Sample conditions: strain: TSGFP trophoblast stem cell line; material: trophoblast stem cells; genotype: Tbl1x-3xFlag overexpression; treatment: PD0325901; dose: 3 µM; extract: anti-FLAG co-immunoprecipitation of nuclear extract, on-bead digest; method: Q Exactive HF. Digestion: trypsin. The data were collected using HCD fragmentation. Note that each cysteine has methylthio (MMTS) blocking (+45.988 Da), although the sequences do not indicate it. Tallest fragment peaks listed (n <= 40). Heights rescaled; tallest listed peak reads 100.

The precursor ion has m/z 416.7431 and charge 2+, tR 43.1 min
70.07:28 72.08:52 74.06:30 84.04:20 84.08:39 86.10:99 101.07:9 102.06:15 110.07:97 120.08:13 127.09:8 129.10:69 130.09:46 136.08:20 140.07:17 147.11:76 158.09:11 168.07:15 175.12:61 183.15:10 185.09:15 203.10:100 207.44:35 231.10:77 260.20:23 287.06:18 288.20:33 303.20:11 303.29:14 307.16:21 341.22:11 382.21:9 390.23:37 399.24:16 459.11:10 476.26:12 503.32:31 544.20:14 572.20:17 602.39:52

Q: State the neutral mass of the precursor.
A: Mass (neutral) 831.472 Da, computed as (m/z − 1.00728) × 2.

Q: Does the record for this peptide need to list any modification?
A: The answer is no.

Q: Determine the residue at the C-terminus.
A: The residue is lysine (K).

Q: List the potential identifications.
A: TEVISGVK (confidence 0.99)

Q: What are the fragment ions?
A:
  203.10 a2
  86.10 imm L/I
  231.10 b2
  147.11 y1
  129.10 y1-H2O
  72.08 imm V
  602.39 y6
  130.09 y1-NH3
  84.08 imm K-NH3
  390.23 y4
  503.32 y5
  74.06 a1
  84.04 imm E-H2O
  102.06 imm E
  303.20 y3

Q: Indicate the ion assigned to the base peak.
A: m/z 203.10: a2, the first 2 residues (TE), charge 1+, minus CO.

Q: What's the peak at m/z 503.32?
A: It is y5 at m/z 503.32: the last 5 residues (ISGVK), charge 1+.

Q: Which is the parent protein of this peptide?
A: Shugoshin 2A (Sgo2a, Q7TSY8), residues 698 to 705.

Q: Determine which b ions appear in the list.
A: b2.